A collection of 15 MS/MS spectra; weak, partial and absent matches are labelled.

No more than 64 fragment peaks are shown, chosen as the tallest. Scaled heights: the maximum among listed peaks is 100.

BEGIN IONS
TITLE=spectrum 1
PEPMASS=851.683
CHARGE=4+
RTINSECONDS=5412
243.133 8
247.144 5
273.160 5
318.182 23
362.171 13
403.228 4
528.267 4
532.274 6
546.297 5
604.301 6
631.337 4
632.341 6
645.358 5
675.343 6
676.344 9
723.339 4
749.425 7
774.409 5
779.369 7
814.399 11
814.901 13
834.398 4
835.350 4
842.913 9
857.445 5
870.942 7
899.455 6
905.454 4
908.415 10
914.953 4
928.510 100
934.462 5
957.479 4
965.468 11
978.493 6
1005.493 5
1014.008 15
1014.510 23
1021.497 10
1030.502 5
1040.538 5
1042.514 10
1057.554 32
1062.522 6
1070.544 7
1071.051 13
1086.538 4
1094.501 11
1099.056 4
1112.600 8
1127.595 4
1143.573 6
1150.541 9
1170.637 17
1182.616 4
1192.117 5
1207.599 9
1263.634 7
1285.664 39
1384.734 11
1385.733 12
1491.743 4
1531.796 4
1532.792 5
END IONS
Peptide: [+57.0215]-IVKPNGEKPDEFESGISQALLELEM[+15.9949]NSDLK
Conf.: 10%
Also possible: IVKPNGE[+57.0215]KPDEFESGISQALLELEM[+15.9949]NSDLK - 10%; IVKPNGEKPDE[+57.0215]FESGISQALLELEM[+15.9949]NSDLK - 5%
The fragments leave the site open.
Fragment ions for the leading candidate:
362.171,y6++
1071.051,y19++ isotope
814.901,b14++ isotope
965.468,y8
814.399,b14++
1094.501,y9
1042.514,b19++
1207.599,y10
842.913,b15++
1070.544,y19++
604.301,y10++
899.455,b16++
1030.502,y9-CH4SO
934.462,b17-NH3++
834.398,b15-NH3++
1086.538,b29+++
1099.056,b20++
723.339,y6
835.350,y7-NH3

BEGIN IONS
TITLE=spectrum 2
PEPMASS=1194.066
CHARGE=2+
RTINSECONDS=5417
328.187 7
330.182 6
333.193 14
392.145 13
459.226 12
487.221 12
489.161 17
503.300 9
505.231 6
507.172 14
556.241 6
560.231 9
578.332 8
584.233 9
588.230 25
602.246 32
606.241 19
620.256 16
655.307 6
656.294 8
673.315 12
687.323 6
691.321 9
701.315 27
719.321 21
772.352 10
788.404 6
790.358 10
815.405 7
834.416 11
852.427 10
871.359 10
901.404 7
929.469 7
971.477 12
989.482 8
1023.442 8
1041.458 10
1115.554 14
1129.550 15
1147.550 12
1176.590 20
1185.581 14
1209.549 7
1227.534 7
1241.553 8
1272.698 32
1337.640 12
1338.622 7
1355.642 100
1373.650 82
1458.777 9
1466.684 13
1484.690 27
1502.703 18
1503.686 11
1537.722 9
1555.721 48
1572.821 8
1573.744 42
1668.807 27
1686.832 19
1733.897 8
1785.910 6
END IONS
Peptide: IDFEDVIAEPEGT[-18.0106]HSFDGIWK
Conf.: 30%
Also possible: IDFEDVIAE[-18.0106]PEGTHSFDGIWK - 30%; IDFEDVIAEPE[-18.0106]GTHSFDGIWK - 20%
The fragments leave the site open.
Fragment ions for the leading candidate:
1355.642,y12
1555.721,y14
602.246,b5-H2O
1484.690,y13
1668.807,y15
701.315,b6-H2O
719.321,b6
620.256,b5
1129.550,b10
333.193,y2
507.172,int DFED
392.145,int DFE
1466.684,y13-H2O
1337.640,y12-H2O
487.221,b4-H2O
971.477,y8-H2O
834.416,y7-H2O
852.427,y7
1537.722,y14-H2O
503.300,y4
989.482,y8
1241.553,y11-NH3
328.187,int DVI
1338.622,y12-NH3
505.231,b4

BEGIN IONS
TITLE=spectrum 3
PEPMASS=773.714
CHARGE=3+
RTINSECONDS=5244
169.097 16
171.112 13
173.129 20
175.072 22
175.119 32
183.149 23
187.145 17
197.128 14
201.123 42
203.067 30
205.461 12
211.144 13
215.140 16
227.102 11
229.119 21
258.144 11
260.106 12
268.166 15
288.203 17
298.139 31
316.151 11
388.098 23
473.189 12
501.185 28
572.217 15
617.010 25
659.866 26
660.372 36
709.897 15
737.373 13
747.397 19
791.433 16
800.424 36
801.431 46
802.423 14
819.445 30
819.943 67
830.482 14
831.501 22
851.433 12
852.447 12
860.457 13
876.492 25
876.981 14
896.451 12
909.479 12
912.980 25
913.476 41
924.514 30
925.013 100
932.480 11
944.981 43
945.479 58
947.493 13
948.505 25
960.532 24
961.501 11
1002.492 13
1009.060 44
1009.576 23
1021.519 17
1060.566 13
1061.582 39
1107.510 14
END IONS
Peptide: DSLDPSFTHAM[+15.9949]QLLTAE[+57.0215]IEK
Conf.: 30%
Fragment ions:
945.479,y16++ isotope
944.981,y16++
913.476,y16-CH4SO++ isotope
298.139,b3-H2O
203.067,b2
912.980,y16-CH4SO++
175.072,a2
747.397,y6
1002.492,y17++
896.451,y15++
258.144,y2-H2O
316.151,b3

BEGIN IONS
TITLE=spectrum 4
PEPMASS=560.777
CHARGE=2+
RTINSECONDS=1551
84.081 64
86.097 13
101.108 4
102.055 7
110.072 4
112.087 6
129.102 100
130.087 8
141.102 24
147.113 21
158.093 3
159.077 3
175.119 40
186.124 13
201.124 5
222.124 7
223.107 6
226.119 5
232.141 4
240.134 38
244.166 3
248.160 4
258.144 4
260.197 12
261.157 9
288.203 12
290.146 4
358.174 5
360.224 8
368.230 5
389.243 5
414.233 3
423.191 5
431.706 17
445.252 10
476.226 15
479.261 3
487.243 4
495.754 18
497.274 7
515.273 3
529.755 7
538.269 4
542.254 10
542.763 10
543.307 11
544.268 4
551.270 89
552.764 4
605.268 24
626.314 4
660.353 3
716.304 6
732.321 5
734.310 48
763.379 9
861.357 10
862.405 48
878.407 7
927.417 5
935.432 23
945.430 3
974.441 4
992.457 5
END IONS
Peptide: EKKEEWDR isolated at M+1
Conf.: 90%
Molecular formula: C48H74N14O17
Calculated monoisotopic mass: 1118.5356 Da
Cleavages seen: 7 of 7
Fragment ions:
551.270,precursor-H2O++
84.081,imm. K-NH3
734.310,y5
862.405,y6
175.119,y1
240.134,b2-H2O
605.268,y4
495.754,y7++
431.706,y6++
476.226,y3
102.055,a1
497.274,b4-H2O
716.304,y5-H2O
112.087,imm. R-NH3
368.230,b3-H2O
423.191,y6-NH3++
927.417,b7-H2O
258.144,b2
290.146,y2
487.243,y7-NH3++
626.314,b5-H2O
101.108,imm. K
158.093,y1-NH3
945.430,b7

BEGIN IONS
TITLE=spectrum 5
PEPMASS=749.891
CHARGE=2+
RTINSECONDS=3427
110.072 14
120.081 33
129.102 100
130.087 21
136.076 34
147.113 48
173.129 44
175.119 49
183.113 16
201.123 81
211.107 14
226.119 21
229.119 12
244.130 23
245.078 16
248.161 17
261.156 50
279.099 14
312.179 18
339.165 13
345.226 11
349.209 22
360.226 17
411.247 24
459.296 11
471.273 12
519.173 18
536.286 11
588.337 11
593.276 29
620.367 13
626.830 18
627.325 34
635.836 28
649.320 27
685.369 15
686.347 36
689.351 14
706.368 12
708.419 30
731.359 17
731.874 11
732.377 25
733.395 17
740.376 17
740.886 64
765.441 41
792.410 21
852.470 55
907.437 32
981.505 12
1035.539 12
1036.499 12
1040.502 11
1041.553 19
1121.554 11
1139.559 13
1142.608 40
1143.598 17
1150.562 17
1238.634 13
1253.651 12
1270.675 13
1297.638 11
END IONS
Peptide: EVQTN[-17.0265]DLKEVVNK
Conf.: 70%
Fragment ions:
129.102,y1-H2O
201.123,a2
740.886,precursor-H2O++
261.156,y2
147.113,y1
1142.608,y10
627.325,y11-NH3++
635.836,y11++
244.130,y2-NH3
130.087,y1-NH3
1041.553,y9
626.830,y11-H2O++
360.226,y3
685.369,y12++
211.107,b2-H2O
1139.559,b10
339.165,b3-H2O
1270.675,y11
1238.634,b11
1253.651,y11-NH3
229.119,b2
1040.502,b9
588.337,y5
1121.554,b10-H2O
459.296,y4

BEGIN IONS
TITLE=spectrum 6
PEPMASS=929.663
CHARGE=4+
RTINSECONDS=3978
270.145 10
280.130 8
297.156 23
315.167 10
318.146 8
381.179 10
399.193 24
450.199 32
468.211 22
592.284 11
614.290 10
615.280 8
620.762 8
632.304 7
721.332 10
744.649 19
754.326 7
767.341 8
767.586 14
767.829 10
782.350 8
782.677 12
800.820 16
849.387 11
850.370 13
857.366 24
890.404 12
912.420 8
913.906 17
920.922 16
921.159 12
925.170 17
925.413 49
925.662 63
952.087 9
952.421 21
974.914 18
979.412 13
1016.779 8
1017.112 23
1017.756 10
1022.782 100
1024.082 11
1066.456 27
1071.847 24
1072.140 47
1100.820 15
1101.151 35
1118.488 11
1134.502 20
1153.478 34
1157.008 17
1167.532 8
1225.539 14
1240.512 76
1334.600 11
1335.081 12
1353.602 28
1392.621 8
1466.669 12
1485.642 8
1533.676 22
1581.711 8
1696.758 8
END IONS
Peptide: QSVTSFPDADAFHHQVHDDDLLSSSEEEC[+71.0371]KDR
Conf.: 70%
Fragment ions:
1022.782,y26+++
1240.512,y10
925.662,precursor-NH3++++ isotope
925.413,precursor-NH3++++
1101.151,y28+++ isotope
1153.478,y9
1353.602,y11
1066.456,y8
399.193,b4-NH3
297.156,b3-H2O
1533.676,y26++
952.421,y24+++ isotope
1134.502,y29+++
974.914,y16++
925.170,precursor-H2O++++
1157.008,y19++
1100.820,y28+++
1225.539,y20++
850.370,y6
979.412,y7
1466.669,y12
592.284,y4
1334.600,y22++
315.167,b3
721.332,y5
952.087,y24+++
620.762,y10++
1167.532,y30+++
1581.711,y13
782.350,y13-H2O++
1696.758,y14
632.304,b6-H2O

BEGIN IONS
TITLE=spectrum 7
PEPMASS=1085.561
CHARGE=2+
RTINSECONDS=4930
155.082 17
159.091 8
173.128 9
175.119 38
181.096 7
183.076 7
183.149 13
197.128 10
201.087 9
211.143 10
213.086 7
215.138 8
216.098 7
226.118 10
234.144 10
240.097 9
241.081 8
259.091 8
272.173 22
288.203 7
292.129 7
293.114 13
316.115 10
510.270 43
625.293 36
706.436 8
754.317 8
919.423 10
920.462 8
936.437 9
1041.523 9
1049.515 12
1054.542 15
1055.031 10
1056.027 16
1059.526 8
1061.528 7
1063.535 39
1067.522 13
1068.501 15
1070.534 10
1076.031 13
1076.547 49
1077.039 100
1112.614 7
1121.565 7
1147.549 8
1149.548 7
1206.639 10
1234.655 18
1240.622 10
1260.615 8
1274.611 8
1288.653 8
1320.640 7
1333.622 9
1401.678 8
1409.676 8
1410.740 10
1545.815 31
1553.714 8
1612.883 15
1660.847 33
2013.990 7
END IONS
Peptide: RPTPQD[-18.0106]SPIFLPVDDTSFR
Conf.: 15%
Also possible: RPT[-18.0106]PQDSPIFLPVDDTSFR - 15%; RPTPQDS[-18.0106]PIFLPVDDTSFR - 5%
The fragments leave the site open.
Fragment ions for the leading candidate:
1077.039,precursor-NH3++
1076.547,precursor-H2O++
510.270,y4
175.119,y1
625.293,y5
1660.847,b15
1545.815,b14
1234.655,b11
183.149,int PI-CO
1049.515,y9
226.118,int PQ
197.128,int PV
211.143,int PI
919.423,y8-NH3
936.437,y8
2013.990,y18
1121.565,b10

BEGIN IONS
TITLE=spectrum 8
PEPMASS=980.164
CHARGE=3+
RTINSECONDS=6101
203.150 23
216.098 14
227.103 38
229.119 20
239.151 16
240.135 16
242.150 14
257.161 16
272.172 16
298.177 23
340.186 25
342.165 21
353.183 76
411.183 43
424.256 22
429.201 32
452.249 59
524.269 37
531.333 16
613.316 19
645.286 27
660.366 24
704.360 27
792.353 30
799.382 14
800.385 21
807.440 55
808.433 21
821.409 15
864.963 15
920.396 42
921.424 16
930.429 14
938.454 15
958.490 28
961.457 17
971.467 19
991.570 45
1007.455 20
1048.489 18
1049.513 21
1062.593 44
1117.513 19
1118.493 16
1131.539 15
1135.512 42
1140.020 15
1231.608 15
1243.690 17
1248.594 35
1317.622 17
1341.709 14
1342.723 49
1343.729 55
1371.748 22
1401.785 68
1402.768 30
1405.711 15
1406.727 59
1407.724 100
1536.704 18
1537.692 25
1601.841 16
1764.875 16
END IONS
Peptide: SPLMSEFQSQISSNPELAAIFE[+57.0215]SIQK
Conf.: 35%
Fragment ions:
452.249,y7-H2O++
1135.512,b10
1248.594,b11
1402.768,y12
792.353,b7
645.286,b6
340.186,int PEL
298.177,b3
808.433,y6
1007.455,b9
1117.513,b10-H2O
1536.704,b14
1317.622,b12-H2O
1118.493,b10-NH3
257.161,y2-H2O

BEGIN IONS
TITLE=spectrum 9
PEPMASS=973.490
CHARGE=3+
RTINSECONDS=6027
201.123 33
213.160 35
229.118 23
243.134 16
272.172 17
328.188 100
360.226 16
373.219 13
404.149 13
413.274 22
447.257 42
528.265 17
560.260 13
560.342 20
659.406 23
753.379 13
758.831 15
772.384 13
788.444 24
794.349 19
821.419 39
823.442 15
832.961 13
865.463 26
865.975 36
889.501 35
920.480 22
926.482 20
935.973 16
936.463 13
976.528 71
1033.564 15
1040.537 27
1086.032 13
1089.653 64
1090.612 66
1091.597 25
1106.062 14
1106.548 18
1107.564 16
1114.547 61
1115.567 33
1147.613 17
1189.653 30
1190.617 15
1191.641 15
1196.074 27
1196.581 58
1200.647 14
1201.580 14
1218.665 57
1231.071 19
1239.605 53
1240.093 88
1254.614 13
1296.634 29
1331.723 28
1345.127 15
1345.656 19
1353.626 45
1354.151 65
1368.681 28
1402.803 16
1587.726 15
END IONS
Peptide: LVDISYGGENGFNQAIELSTEVLSNVK with a sodium ion in place of a proton (+21.982 Da) (unlocalised)
Conf.: 90%
Fragment ions:
328.188,b3
976.528,y9
1114.547,y21++
1196.581,y22++ isotope
1218.665,y11
1239.605,y23++
1353.626,y25++
447.257,y4
889.501,y8
213.160,b2
1331.723,y12
1196.074,y22++
788.444,y7
659.406,y6
560.342,y5
1231.071,y23-NH3++
360.226,y3
1402.803,y13
1345.127,y25-NH3++
1587.726,b15
1200.647,y11-H2O
1086.032,y20++

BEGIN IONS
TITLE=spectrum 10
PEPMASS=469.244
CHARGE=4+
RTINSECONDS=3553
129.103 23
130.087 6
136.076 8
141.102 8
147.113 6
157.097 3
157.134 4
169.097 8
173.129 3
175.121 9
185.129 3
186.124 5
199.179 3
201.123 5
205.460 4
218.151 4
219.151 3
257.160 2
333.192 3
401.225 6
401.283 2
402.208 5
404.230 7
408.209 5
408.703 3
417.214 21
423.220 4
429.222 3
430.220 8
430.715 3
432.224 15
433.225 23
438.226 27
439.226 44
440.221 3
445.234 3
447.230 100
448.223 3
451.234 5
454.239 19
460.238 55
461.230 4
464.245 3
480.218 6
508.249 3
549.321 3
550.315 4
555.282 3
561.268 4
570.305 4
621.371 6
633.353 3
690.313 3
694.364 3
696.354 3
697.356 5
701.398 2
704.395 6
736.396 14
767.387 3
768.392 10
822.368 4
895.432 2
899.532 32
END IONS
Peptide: AGKFPSLLTHNEN[+0.9840]M[+15.9949]VAK
Conf.: 55%
Also possible: AGKFPSLLTHN[+0.9840]ENM[+15.9949]VAK - 40%
The fragments leave the site open.
Fragment ions for the leading candidate:
447.230,y4-NH3
129.103,y1-H2O
404.230,b4
130.087,y1-NH3
480.218,y8++
147.113,y1
201.123,y2-NH3
218.151,y2
822.368,y7
570.305,b6-H2O
690.313,y6-H2O
333.192,int GKF
701.398,b7
895.432,y8-CH4SO
257.160,b3

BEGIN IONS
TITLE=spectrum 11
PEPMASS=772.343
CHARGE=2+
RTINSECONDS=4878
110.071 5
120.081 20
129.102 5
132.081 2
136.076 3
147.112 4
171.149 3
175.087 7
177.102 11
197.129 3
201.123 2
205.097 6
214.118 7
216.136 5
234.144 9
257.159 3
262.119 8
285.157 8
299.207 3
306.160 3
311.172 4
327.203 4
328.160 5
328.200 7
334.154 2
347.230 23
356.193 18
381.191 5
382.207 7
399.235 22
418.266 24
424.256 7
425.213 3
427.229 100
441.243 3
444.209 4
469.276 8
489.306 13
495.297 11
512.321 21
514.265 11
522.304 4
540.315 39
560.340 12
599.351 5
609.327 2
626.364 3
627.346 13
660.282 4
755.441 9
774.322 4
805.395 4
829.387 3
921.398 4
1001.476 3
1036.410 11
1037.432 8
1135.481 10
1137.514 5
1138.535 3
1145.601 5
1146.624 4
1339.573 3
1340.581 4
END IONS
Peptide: GFGFVDFNSEED[-18.0106]AK
Conf.: 45%
Also possible: GFGFVDFNSEE[-18.0106]DAK - 20%; GFGFVDFNSE[-18.0106]EDAK - 5%; GFGFVDFNS[-18.0106]EEDAK - 5%
The fragments leave the site open.
Fragment ions for the leading candidate:
120.081,imm. F
1036.410,y9
177.102,a2
1135.481,y10
262.119,b3
205.097,b2
129.102,y1-H2O
147.112,y1
774.322,y7
444.209,y4
921.398,y8
1340.581,y12 isotope
660.282,y6
1339.573,y12
201.123,y2-NH3

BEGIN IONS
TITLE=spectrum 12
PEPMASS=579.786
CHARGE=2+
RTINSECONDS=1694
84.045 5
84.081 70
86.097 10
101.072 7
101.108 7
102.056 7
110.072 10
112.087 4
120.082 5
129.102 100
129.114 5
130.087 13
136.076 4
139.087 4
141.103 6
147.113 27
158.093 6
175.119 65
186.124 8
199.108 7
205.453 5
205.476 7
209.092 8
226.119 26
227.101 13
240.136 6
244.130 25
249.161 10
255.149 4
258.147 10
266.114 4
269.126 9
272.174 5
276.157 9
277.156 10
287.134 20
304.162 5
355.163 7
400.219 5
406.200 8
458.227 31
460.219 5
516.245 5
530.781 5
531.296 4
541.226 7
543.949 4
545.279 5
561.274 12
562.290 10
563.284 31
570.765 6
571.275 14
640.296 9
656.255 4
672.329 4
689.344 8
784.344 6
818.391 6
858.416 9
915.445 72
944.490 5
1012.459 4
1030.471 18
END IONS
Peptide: KDPEQE[+57.0215]VEK
Conf.: 70%
Fragment ions:
129.102,y1-H2O
915.445,y7
84.081,imm. K-NH3
458.227,y7++
147.113,y1
226.119,b2-H2O
244.130,b2
1030.471,y8
571.275,precursor-NH3++
130.087,y1-NH3
227.101,b2-NH3
258.147,y2-H2O
276.157,y2
640.296,int PEQE[+57.0215]V
689.344,y5
355.163,int PEQ
102.056,imm. E
101.108,a1
541.226,int PEQE[+57.0215]
101.072,imm. Q
784.344,b6
818.391,y6
84.045,imm. E-H2O
672.329,y5-NH3
1012.459,b8

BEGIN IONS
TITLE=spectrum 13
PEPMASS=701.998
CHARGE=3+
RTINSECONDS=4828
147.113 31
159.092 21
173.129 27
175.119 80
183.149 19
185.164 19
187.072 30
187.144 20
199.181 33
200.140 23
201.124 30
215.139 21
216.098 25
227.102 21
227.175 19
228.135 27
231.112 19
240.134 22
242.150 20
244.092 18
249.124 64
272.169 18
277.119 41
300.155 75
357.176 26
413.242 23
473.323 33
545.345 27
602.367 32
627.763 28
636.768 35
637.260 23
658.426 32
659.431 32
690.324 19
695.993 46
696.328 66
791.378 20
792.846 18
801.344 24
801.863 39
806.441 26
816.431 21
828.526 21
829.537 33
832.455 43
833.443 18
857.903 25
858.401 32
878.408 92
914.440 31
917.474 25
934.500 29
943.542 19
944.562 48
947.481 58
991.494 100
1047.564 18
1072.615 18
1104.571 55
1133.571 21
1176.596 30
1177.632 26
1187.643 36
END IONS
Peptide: EFLLSLDDSVDETEAVKR with a calcium ion in place of two protons (+37.947 Da); the site is not settled
Conf.: 90%
Fragment ions:
175.119,y1
300.155,int EAV
696.328,precursor-NH3+++
249.124,a2
947.481,y8
695.993,precursor-H2O+++
832.455,y7
277.119,b2
473.323,y4
858.401,y15++ isotope
602.367,y5
914.440,y16++
857.903,y15++
801.344,y14++
1133.571,y10
792.846,y14-NH3++

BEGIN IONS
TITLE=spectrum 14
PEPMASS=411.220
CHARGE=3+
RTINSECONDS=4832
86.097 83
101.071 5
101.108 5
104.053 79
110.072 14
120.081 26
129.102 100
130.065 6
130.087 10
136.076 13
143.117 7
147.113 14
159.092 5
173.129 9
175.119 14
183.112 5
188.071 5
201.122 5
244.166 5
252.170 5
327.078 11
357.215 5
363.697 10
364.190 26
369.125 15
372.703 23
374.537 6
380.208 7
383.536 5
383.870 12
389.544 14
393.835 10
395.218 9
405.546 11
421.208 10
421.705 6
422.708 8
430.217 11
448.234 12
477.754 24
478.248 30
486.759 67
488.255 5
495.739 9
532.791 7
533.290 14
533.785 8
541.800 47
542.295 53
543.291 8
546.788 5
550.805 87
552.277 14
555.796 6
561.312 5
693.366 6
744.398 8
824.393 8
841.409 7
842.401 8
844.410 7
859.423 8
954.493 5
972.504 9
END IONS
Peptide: unidentified

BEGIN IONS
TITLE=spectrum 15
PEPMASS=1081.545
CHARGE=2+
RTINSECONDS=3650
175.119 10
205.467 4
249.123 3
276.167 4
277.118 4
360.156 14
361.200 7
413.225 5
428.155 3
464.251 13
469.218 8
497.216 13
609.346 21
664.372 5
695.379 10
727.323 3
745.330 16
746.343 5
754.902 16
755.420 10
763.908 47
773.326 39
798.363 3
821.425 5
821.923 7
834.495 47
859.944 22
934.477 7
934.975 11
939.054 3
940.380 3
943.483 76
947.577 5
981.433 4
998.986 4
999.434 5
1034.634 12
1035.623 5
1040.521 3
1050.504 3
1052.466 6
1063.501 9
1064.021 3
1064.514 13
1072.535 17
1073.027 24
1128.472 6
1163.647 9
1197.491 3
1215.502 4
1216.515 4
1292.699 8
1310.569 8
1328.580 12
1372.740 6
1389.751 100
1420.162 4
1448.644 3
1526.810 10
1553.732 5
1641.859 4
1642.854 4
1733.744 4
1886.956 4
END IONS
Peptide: FEPFDHPEESIPKPVHTR
Conf.: 99%
Molecular formula: C99H144N26O29
Calculated monoisotopic mass: 2161.0593 Da
Cleavages seen: 13 of 17
Fragment ions:
1389.751,y12
943.483,y16++
834.495,y7
763.908,y13++
773.326,b6
1073.027,precursor-NH3++
609.346,y5
1072.535,precursor-H2O++
745.330,a6
754.902,y13-H2O++
360.156,int PFD
497.216,int PFDH
1328.580,b11
934.975,y16-NH3++
1526.810,y13
695.379,y12++
175.119,y1
1163.647,y10
1310.569,b11-H2O
1292.699,y11
934.477,y16-H2O++
821.923,y14++ isotope
1128.472,b9
1553.732,b13
821.425,y14++
947.577,y8
413.225,y3
276.167,y2
1216.515,b10 isotope
1215.502,b10
277.118,b2
249.123,a2
1197.491,b10-H2O

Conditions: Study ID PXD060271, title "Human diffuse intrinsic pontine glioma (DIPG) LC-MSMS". Sample species: Homo sapiens. Digestion was done with trypsin. MS2 spectra: HCD, acquired on Q Exactive HF.